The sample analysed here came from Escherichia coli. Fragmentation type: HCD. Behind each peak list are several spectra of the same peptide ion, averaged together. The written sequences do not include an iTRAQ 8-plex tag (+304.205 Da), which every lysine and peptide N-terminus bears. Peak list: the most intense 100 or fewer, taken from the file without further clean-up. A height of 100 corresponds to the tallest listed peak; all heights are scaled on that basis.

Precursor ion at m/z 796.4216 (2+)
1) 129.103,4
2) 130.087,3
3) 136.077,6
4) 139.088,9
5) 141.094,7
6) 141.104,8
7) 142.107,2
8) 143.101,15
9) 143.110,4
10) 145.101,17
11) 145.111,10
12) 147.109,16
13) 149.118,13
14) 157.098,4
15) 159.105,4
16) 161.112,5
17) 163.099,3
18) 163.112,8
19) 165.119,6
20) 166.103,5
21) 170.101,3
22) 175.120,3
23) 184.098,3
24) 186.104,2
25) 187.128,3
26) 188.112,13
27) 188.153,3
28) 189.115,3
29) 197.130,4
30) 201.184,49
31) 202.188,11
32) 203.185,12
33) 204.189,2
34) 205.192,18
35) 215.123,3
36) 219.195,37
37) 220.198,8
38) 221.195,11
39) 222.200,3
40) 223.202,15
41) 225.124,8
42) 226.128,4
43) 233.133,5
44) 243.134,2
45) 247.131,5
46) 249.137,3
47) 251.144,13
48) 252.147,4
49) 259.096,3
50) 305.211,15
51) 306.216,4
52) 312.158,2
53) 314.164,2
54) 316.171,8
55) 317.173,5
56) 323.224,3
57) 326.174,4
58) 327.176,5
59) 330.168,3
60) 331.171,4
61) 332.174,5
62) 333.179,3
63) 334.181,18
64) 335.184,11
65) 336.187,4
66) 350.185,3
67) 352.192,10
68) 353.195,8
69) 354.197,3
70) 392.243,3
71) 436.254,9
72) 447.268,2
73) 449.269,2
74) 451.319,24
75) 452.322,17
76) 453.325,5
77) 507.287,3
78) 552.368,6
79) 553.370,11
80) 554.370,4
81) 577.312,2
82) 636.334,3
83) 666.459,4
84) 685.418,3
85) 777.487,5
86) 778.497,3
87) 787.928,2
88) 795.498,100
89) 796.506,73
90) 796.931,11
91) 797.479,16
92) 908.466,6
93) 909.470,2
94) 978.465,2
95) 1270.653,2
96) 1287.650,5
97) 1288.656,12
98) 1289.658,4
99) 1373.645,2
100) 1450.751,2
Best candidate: MAENNGGYK
Probability: 90%
Alternative assignments: none found
PTMs: only the fixed ones
Chemical formula: C54[13C]14H110N18[15N]2O21S
Calculated monoisotopic mass: 1590.8286 Da
Cleavages seen: 5 of 8
Source protein: Fructose-bisphosphate aldolase class 1 (fbaB, P0A991)
Residues: 240-248
Order taken from the database: N4-G7
Ions assigned: 136.08 [immonium Y]; 305.21 [whole tag]; 306.22 [whole tag+i]; 436.25 [b1]; 451.32 [y1]; 507.29 [b2]; 636.33 [b3]; 978.47 [b7]